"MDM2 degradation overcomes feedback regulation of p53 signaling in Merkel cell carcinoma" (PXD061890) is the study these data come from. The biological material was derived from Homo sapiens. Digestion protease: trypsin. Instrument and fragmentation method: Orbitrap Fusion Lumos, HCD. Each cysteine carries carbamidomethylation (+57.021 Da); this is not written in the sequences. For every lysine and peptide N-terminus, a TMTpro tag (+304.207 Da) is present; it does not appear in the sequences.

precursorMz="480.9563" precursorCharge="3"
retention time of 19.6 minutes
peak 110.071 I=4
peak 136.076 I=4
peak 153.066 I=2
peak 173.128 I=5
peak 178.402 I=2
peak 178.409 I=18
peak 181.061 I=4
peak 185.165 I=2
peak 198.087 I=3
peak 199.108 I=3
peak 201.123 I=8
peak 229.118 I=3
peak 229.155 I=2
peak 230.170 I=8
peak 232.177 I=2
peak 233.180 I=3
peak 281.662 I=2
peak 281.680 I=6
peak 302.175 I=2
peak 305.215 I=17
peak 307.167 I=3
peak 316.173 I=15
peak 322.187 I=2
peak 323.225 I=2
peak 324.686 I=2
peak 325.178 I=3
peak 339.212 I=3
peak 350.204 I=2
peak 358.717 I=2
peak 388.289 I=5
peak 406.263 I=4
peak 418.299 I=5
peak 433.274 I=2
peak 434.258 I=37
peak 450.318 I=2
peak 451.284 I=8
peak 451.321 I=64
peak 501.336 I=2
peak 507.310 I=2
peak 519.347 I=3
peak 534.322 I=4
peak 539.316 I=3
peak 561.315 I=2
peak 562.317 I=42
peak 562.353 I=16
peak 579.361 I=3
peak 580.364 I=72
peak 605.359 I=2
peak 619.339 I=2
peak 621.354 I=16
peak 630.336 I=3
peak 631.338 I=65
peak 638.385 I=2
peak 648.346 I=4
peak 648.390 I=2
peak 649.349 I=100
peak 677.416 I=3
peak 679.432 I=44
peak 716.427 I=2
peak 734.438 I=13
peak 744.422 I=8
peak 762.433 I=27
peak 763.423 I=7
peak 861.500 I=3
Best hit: EQSIVEK - almost certain, 99%
PTMs: only the fixed ones
Molecular formula: C51[13C]14H111N11[15N]4O20
Calculated mass: 1439.8481 Da
Explained intensity: 78%
Bonds covered: 6 of 6
From protein: N(6)-adenosine-methyltransferase catalytic subunit METTL3 (METTL3, Q86U44)
Residues: 257-263
Organism: Homo sapiens
Precursor neutral mass: 1439.847 Da
Marked peaks:
peak 110.071 I=4 (?)
peak 136.076 I=4 (?)
peak 153.066 I=2 (?)
peak 173.128 I=5 (int SI-CO)
peak 178.402 I=2 (?)
peak 178.409 I=18 (?)
peak 181.061 I=4 (?)
peak 185.165 I=2 (?)
peak 198.087 I=3 (?)
peak 199.108 I=3 (?)
peak 201.123 I=8 (int SI)
peak 229.118 I=3 (int VE)
peak 229.155 I=2 (?)
peak 230.170 I=8 (?)
peak 232.177 I=2 (?)
peak 233.180 I=3 (?)
peak 281.662 I=2 (?)
peak 281.680 I=6 (y2-H2O++)
peak 302.175 I=2 (?)
peak 305.215 I=17 (cleaved tag)
peak 307.167 I=3 (?)
peak 316.173 I=15 (?)
peak 322.187 I=2 (?)
peak 323.225 I=2 (?)
peak 324.686 I=2 (?)
peak 325.178 I=3 (?)
peak 339.212 I=3 (?)
peak 350.204 I=2 (?)
peak 358.717 I=2 (?)
peak 388.289 I=5 (?)
peak 406.263 I=4 (a1)
peak 418.299 I=5 (?)
peak 433.274 I=2 (?)
peak 434.258 I=37 (b1)
peak 450.318 I=2 (?)
peak 451.284 I=8 (?)
peak 451.321 I=64 (y1)
peak 501.336 I=2 (?)
peak 507.310 I=2 (?)
peak 519.347 I=3 (?)
peak 534.322 I=4 (a2)
peak 539.316 I=3 (?)
peak 561.315 I=2 (?)
peak 562.317 I=42 (b2)
peak 562.353 I=16 (y2-H2O)
peak 579.361 I=3 (?)
peak 580.364 I=72 (y2)
peak 605.359 I=2 (?)
peak 619.339 I=2 (?)
peak 621.354 I=16 (a3)
peak 630.336 I=3 (?)
peak 631.338 I=65 (b3-H2O)
peak 638.385 I=2 (?)
peak 648.346 I=4 (?)
peak 648.390 I=2 (?)
peak 649.349 I=100 (b3)
peak 677.416 I=3 (?)
peak 679.432 I=44 (y3)
peak 716.427 I=2 (?)
peak 734.438 I=13 (a4)
peak 744.422 I=8 (b4-H2O)
peak 762.433 I=27 (b4)
peak 763.423 I=7 (?)
peak 861.500 I=3 (b5)